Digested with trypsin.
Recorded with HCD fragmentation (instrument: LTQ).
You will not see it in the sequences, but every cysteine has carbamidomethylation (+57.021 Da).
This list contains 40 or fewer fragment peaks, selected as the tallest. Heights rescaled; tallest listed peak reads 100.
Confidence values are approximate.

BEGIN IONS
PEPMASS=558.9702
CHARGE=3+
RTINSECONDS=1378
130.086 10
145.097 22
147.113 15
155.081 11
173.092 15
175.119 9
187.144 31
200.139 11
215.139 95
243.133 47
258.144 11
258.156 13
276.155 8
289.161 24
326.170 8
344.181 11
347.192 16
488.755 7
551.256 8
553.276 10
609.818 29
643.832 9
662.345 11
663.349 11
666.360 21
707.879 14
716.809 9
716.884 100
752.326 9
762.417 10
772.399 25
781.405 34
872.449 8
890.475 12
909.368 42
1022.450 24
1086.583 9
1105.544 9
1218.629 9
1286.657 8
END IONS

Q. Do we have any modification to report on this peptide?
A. No, nothing to report.

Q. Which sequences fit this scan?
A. LETLLEERESKAEK, very high

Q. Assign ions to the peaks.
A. 716.884 is y12^2, 215.139 is a2, 243.133 is b2, 781.405 is y13^2, 609.818 is y10^2, 772.399 is y13-H2O^2, 666.360 is y11^2, 347.192 is y3, 147.113 is y1, 707.879 is y12-H2O^2, 200.139 is int KA, 258.144 is y2-H2O, 344.181 is b3, 130.086 is y1-NH3, 553.276 is y9^2, 1218.629 is y10, 1105.544 is y9, 326.170 is b3-H2O, 276.155 is y2, 488.755 is y8^2

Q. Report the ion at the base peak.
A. The peak at m/z 716.884 is the ion y12^2, which here means the last 12 residues (TLLEERESKAEK), charge 2+.

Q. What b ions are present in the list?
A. b2 and b3.

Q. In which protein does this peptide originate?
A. Glutamate receptor ionotropic, NMDA 1 (Grin1, P35438), residues 180 to 193.